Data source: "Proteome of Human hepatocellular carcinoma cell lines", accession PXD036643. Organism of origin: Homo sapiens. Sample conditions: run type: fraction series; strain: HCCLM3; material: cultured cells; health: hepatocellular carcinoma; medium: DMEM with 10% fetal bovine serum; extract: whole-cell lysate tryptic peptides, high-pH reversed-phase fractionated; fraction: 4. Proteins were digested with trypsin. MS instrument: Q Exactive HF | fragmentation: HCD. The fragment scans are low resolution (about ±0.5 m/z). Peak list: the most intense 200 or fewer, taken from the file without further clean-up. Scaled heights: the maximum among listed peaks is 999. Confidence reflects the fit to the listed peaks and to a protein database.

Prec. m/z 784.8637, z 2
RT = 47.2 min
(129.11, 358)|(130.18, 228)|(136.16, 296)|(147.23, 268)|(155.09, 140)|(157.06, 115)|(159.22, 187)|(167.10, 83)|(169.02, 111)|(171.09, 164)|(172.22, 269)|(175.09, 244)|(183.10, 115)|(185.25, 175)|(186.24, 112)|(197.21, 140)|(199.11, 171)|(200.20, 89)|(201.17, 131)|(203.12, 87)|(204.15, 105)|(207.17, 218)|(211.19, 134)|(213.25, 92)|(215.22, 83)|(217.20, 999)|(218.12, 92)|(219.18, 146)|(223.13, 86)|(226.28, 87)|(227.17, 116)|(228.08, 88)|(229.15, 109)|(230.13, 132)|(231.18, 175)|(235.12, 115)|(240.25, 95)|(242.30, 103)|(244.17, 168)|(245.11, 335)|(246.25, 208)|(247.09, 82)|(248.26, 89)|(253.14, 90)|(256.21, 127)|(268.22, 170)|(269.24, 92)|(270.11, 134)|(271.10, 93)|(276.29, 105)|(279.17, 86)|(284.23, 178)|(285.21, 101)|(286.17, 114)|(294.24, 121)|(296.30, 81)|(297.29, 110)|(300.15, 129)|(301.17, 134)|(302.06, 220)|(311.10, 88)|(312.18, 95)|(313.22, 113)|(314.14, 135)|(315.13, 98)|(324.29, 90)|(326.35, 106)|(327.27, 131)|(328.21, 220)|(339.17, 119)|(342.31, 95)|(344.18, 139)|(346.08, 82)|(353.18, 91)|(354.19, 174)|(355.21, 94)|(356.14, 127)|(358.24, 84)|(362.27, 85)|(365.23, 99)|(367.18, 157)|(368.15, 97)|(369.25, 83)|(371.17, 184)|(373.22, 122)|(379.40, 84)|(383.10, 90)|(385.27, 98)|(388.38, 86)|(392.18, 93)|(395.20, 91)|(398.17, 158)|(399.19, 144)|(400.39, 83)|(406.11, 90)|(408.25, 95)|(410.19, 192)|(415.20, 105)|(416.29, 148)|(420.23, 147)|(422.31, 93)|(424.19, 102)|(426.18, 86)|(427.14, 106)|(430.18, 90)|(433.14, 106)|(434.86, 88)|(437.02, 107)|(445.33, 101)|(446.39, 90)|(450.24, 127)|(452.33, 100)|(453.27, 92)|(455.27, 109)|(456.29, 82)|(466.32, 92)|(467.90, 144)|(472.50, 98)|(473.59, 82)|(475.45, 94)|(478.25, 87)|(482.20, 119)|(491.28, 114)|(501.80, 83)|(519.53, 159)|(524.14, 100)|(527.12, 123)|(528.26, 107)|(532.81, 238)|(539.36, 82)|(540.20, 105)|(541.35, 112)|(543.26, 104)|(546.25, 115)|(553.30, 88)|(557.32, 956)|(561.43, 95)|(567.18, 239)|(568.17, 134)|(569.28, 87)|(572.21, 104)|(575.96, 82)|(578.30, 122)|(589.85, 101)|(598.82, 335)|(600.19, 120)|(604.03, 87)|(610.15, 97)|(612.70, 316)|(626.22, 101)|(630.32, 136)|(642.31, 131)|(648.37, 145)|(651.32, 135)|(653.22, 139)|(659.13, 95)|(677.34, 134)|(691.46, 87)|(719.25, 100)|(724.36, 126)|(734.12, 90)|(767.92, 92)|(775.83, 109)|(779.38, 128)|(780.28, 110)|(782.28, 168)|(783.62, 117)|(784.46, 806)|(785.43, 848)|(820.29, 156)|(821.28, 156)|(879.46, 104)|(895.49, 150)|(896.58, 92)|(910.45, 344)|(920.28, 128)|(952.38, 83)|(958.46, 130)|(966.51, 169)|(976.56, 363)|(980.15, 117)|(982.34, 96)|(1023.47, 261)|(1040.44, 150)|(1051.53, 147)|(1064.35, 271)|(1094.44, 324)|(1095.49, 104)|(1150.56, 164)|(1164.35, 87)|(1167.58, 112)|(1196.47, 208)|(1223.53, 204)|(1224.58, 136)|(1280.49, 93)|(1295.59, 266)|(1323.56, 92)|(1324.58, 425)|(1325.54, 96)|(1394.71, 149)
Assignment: MLTEAIMHDC[+57.0215]VVK with a sodium ion in place of a proton (+21.982 Da); the site is not settled, 90%
Annotation: y1-H2O at 129.11, y1 at 147.23, a2 at 217.20, b2-H2O at 227.17, b2 at 245.11, b3-H2O or y3-NH3 at 328.21, b3 at 346.08, b5 at 546.25, y10 2+ or b10 2+ at 612.70, y5 at 642.31, p-H2O 2+ at 775.83, y6 at 779.38, y7 at 910.45, y8 at 1023.47, b9 at 1064.35, y9 at 1094.44, y9 iso1 at 1095.49, y10 at 1223.53, b11 at 1323.56, y11 at 1324.58, y11 iso1 at 1325.54